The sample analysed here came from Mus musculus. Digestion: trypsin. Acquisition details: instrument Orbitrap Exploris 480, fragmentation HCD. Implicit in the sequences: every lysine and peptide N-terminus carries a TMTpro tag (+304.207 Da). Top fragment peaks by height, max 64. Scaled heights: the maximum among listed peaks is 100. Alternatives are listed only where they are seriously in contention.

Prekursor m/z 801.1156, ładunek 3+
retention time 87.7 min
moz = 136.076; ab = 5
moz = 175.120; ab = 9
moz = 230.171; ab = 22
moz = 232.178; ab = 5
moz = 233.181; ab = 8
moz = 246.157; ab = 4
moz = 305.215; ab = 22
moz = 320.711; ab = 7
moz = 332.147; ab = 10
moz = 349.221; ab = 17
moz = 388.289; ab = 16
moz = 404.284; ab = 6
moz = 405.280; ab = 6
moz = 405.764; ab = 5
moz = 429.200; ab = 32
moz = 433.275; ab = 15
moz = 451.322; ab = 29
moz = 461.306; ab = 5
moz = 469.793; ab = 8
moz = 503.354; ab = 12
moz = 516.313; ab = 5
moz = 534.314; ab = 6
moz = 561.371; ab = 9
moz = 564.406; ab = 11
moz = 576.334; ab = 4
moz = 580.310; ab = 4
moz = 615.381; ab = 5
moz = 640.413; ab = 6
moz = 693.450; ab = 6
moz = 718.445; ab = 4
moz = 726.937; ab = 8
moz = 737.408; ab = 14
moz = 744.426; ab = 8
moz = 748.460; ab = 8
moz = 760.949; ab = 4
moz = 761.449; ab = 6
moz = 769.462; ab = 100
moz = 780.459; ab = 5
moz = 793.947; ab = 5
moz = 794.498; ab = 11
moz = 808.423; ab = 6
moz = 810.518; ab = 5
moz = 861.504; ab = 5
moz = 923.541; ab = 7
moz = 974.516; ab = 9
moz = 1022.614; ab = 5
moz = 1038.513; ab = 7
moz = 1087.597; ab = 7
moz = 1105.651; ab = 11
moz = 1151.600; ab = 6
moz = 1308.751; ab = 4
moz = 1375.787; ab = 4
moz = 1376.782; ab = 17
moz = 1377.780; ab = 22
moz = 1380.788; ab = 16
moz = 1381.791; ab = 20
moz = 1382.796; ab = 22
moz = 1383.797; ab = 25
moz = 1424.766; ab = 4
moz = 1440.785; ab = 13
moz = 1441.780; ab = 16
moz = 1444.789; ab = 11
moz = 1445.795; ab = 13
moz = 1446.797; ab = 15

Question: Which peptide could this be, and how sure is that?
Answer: VVHGLQETSGEVKPPSE
Probability: 0.99

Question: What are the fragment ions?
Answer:
* 332.147 = y3 +PSE
* 429.200 = y4 +P
* 861.504 = y5 +K
* 404.284 = b1 +V
* 503.354 = b2 +V
* 640.413 = b3 +H
* 320.711 = b3(2+)
* 349.221 = b4(2+) +G
* 810.518 = b5 +L
* 405.764 = b5(2+)
* 469.793 = b6(2+) +Q
* 534.314 = b7(2+) +E
* 305.215 = tag ion

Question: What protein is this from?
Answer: UPF0461 protein C5orf24 homolog (Q80X32), residues 172 to 188.

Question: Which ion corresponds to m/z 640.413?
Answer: Ion b3 is the peak at m/z 640.413: the first 3 residues (VVH), charge 1+.